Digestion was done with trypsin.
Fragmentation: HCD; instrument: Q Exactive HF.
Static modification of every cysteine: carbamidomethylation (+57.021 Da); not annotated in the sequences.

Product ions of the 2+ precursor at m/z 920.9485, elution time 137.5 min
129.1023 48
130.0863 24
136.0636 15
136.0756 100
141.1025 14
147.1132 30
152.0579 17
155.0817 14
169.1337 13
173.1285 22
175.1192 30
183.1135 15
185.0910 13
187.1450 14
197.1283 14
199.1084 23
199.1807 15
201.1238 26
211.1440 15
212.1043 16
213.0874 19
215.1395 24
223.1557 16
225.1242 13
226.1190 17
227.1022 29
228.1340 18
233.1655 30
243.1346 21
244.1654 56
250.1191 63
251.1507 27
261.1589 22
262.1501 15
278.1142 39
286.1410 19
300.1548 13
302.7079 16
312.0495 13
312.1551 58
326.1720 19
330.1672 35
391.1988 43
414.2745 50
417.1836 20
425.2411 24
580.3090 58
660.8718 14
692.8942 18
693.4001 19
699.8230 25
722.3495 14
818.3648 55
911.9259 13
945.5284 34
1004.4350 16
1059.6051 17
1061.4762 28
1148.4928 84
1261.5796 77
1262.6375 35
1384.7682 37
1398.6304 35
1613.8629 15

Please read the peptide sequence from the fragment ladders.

The 2+ precursor at m/z 920.9485 corresponds to a neutral mass of 1839.882 Da.

Take water plus a proton (19.018) as the start and read the y series from the C-terminus:
y1 175.1192: +156.1014 = R
y2 262.1501: +87.0309 = S
y3 391.1988: +129.0487 = E
y? 818.3648: +427.1660 = a gap (residues unknown)
y? 1004.4350: +186.0702 = W
y? 1061.4762: +57.0412 = G
y? 1148.4928: +87.0166 = S
y? 1261.5796: +113.0868 = L/I
y? 1398.6304: +137.0508 = H
Last y -> MH+ (whole peptide): 442.26 = a gap (residues unknown)

b ladder (N-terminus first), start = proton (1.007):
b2 243.1346: +242.1273 = a gap that fits E + L/I, or K + N (order open)
b3 330.1672: +87.0326 = S
b5 580.3090: +250.1418 = a gap that fits H + L/I (order open)
b6 693.4001: +113.0911 = L/I

The complement of y 1398.6304 lies 113.10 from b 330.1672: L/I

Putting the steps together: [242.1273 Da]SLHLSGW[427.1660 Da]ESR. This is not a full sequence. Leu and Ile weigh the same, so both are written L.

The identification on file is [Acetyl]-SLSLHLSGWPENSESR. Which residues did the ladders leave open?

- [Acetyl]-SL: calculated 242.127, observed 242.1273
- PENS: calculated 427.170, observed 427.1660
The peptide's calculated mass is 1839.875 Da.

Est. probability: 99%
Ions assigned:
1148.4928  y10+
1261.5796  y11+
312.1551  b3-H2O+
580.3090  b5+
818.3648  y7+
391.1988  y3+
1398.6304  y12+
330.1672  b3+
175.1192  y1+
1061.4762  y9+
699.8230  y12++
425.2411  b4-H2O+
215.1395  a2+
243.1346  b2+
693.4001  b6+
1004.4350  y8+
262.1501  y2+
911.9259  p-H2O++
225.1242  b2-H2O+